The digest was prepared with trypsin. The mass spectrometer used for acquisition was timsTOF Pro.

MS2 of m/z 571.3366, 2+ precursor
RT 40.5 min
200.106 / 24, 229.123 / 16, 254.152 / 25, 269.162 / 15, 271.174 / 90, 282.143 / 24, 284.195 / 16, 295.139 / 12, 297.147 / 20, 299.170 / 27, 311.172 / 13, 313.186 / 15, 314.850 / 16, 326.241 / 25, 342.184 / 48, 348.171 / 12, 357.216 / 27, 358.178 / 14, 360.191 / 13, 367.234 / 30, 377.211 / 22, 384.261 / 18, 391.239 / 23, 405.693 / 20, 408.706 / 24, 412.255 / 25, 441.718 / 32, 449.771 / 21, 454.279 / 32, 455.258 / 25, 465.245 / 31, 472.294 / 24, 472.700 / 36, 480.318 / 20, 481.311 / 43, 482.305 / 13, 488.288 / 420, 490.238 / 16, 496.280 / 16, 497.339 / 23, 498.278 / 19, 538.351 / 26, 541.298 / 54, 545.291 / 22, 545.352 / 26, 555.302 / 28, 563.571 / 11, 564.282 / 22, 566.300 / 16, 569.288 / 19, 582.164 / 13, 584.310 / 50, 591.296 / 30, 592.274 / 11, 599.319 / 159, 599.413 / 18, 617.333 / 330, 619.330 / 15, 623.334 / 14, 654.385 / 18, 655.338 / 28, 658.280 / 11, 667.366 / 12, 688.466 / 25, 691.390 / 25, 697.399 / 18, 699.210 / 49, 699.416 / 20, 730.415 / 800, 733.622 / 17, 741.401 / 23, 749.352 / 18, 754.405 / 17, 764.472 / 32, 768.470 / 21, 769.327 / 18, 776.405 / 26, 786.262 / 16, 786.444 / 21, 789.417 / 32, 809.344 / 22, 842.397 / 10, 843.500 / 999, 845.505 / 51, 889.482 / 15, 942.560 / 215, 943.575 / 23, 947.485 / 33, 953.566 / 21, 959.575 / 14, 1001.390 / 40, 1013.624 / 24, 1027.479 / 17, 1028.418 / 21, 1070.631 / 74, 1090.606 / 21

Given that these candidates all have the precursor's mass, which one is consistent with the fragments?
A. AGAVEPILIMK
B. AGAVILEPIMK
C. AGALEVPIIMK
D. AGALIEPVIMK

B, peptide AGAVILEPIMK. Number of matched b and y ions: 7 for A, 12 for B, 7 for C and 6 for D.

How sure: near certain, 99%
Peak annotations:
- b3, 200.106
- a4, 271.174
- AVI internal, 284.195
- b4, 299.170
- VIL internal, 326.241
- PIM internal, 342.184
- a5, 384.261
- y3, 391.239
- b5, 412.255
- y4, 488.288
- y5-H2O, 599.319
- y5, 617.333
- b7, 654.385
- y6, 730.415
- y7, 843.500
- y8, 942.560
- y9, 1013.624
- y10, 1070.631